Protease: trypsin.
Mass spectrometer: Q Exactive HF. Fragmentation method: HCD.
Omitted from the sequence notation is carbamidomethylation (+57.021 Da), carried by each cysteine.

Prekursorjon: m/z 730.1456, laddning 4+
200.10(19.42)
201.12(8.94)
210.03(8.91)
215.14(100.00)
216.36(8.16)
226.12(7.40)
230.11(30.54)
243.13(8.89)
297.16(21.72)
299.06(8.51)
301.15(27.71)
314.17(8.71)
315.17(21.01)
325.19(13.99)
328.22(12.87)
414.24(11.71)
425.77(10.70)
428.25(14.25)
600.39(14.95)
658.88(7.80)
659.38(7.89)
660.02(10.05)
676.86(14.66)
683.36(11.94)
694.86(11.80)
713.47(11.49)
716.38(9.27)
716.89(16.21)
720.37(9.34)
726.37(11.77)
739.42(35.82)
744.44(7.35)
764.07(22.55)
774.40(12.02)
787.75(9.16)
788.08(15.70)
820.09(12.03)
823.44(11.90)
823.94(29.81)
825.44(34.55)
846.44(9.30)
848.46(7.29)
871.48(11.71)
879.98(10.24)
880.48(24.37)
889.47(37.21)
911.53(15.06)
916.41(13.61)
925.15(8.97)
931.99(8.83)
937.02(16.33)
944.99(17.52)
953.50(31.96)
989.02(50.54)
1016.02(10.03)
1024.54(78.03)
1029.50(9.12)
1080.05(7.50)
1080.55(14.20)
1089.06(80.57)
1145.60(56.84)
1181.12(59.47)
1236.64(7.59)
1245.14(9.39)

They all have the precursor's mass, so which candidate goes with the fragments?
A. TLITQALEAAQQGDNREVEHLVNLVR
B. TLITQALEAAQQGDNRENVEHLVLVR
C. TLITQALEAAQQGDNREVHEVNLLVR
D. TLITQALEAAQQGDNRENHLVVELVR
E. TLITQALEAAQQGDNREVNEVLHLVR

A, sequence TLITQALEAAQQGDNREVEHLVNLVR. The b and y ions that match come to 19 for A, 16 for B, 17 for C, 16 for D and 16 for E.

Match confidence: 99%
Ions assigned: 200.10 internal-QA, 215.14 b2, 230.11 internal-TQ, 243.13 internal-LE, 301.15 internal-TQA, 314.17 internal-ALE, 328.22 b3, 414.24 internal-ITQA, 425.77 y7++, 600.39 y5, 683.36 y18+++, 713.47 y6, 726.37 y19+++, 739.42 y12++, 764.07 y20+++, 787.75 y21+++, 788.08 y21+++ isotope, 825.44 y14++, 889.47 y15++, 944.99 y16-NH3++, 953.50 y16++, 989.02 y17++, 1016.02 y18-NH3++, 1024.54 y18++, 1080.05 y19-H2O++, 1080.55 y19-NH3++, 1089.06 y19++, 1145.60 y20++, 1181.12 y21++, 1236.64 y22-NH3++, 1245.14 y22++